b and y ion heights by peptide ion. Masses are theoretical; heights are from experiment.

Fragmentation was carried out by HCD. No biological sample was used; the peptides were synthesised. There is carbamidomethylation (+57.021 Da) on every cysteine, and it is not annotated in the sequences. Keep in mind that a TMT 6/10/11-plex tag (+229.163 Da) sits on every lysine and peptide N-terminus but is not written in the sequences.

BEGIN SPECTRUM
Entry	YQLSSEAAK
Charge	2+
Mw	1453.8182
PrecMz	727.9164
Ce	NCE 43
Peak m/z	rel. int.	Ion
376.276	61	y1
393.234	100	b1
447.313	35	y2
518.350	32	y3
521.292	95	b2
634.376	23	b3
647.393	9	y4
721.408	17	b4
734.425	13	y5
808.440	10	b5
821.457	19	y6
934.541	8	y7
937.483	16	b6
1008.520	9	b7
1062.599	4	y8
1079.557	3	b8
END SPECTRUM

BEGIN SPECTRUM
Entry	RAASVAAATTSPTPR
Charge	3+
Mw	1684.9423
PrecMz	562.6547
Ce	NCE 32
Peak m/z	rel. int.	Ion
175.119	4	y1
193.639	2	b1(2+)
229.158	1	b2(2+)
235.640	12	y4(2+)
264.676	2	b3(2+)
272.172	8	y2
279.156	6	y5(2+)
308.192	10	b4(2+)
329.680	1	y6(2+)
357.727	19	b5(2+)
373.219	3	y3
380.203	3	y7(2+)
393.245	63	b6(2+)
428.764	100	b7(2+)
464.282	100	b8(2+)
470.272	55	y4
514.806	52	b9(2+)
557.304	72	y5
565.330	20	b10(2+)
608.846	23	b11(2+)
615.378	3	b4
658.352	63	y6
707.896	12	b13(2+)
714.446	10	b5
759.400	57	y7
785.483	16	b6
830.437	33	y8
856.520	16	b7
901.474	21	y9
927.557	14	b8
972.511	11	y10
1028.605	4	b9
1071.579	2	y11
1129.653	1	b10
1216.685	2	b11
END SPECTRUM

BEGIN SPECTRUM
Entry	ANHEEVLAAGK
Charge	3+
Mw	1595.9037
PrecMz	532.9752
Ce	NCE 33
Peak m/z	rel. int.	Ion
276.658	9	b3(2+)
341.180	28	b4(2+)
376.276	4	y1
405.701	100	b5(2+)
415.250	5	b2
433.297	25	y2
455.235	56	b6(2+)
504.334	32	y3
511.777	11	b7(2+)
547.296	5	b8(2+)
552.309	8	b3
575.371	37	y4
681.352	3	b4
688.456	18	y5
787.524	3	y6
810.394	5	b5
909.463	3	b6
916.567	2	y7
END SPECTRUM

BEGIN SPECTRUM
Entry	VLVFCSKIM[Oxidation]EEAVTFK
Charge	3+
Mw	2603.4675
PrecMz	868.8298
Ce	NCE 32
Peak m/z	rel. int.	Ion
329.239	100	b1
376.276	87	y1
442.323	82	b2
523.344	48	y2
541.391	63	b3
624.392	73	y3
646.894	60	b7(2+)
688.460	30	b4
703.436	71	b8(2+)
723.460	42	y4
776.953	22	b9(2+)
794.497	33	y5
841.475	73	b10(2+)
848.490	45	b5
879.000	15	y11(2+)
905.996	39	b11(2+)
923.540	25	y6
941.515	37	b12(2+)
991.049	21	b13(2+)
1032.549	51	y13(2+)
1041.573	24	b14(2+)
1052.583	17	y7
1082.083	15	y14(2+)
1138.625	37	y15(2+)
END SPECTRUM

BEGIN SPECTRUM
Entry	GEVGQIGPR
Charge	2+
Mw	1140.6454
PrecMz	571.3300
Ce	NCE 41
Peak m/z	rel. int.	Ion
175.119	16	y1
272.172	10	y2
287.192	9	b1
329.193	15	y3
416.234	37	b2
442.277	7	y4
515.303	27	b3
570.336	3	y5
572.324	35	b4
627.357	18	y6
700.383	100	b5
726.426	31	y7
813.467	18	b6
855.468	6	y8
870.488	20	b7
END SPECTRUM

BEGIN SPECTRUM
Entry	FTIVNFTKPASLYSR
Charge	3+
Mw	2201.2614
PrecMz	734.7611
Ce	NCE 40
Peak m/z	rel. int.	Ion
175.119	48	y1
262.151	9	y2
377.239	51	b1
425.214	10	y3
478.286	78	b2
538.298	8	y4
575.843	9	y8(2+)
591.370	71	b3
625.330	13	y5
626.367	11	y9(2+)
690.439	44	b4
699.901	9	y10(2+)
705.431	32	b8(2+)
753.958	1	b9(2+)
756.922	13	y11(2+)
789.476	7	b10(2+)
793.420	100	y7
804.482	43	b5
806.456	17	y12(2+)
832.992	16	b11(2+)
862.998	7	y13(2+)
889.534	6	b12(2+)
913.522	13	y14(2+)
951.550	15	b6
971.066	2	b13(2+)
1014.582	13	b14(2+)
1052.598	14	b7
1150.678	13	y8
1251.726	19	y9
1398.794	8	y10
1512.837	15	y11
1611.906	8	y12
1724.990	1	y13
END SPECTRUM